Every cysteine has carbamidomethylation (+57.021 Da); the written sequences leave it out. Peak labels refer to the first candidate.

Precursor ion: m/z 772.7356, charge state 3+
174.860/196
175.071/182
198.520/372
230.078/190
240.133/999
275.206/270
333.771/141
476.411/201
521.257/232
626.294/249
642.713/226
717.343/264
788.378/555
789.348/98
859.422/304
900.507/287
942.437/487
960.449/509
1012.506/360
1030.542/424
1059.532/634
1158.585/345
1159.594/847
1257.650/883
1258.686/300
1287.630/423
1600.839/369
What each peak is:
y2+: 275.206
y8+: 900.507
y11+: 1257.650
b7+: 717.343
b8+: 788.378
b9+: 859.422
b10+: 960.449
b11+: 1059.532
b12+: 1158.585
b13+: 1287.630
b2-H2O+: 240.133
b10-H2O+: 942.437
b11-H2O++: 521.257
b20-H2O++: 1012.506
Candidates:
- KEDTTAAAATVVEEKPAEAEKK, 0.90
Elemental formula: C98H166N26O38 | Share of listed intensity explained: 63% | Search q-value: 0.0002 | From protein: Calpain catalytic domain-containing protein (SMACR_04079, A0A8S8ZMG9) | Location: 778-799 | Protein's organism: Sordaria macrospora | Neutral mass: 2315.185 Da

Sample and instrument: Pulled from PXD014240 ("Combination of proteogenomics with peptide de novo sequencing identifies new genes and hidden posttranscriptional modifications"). The sample was prepared from Sordaria macrospora. Experimental condition: strain: R19027 (wild type); genotype: wild type; genome: PRJNA391581; material: mycelium; time: 7 days; medium: BMM liquid medium; method: trypsin digestion, pH 8. The proteins were cleaved with trypsin.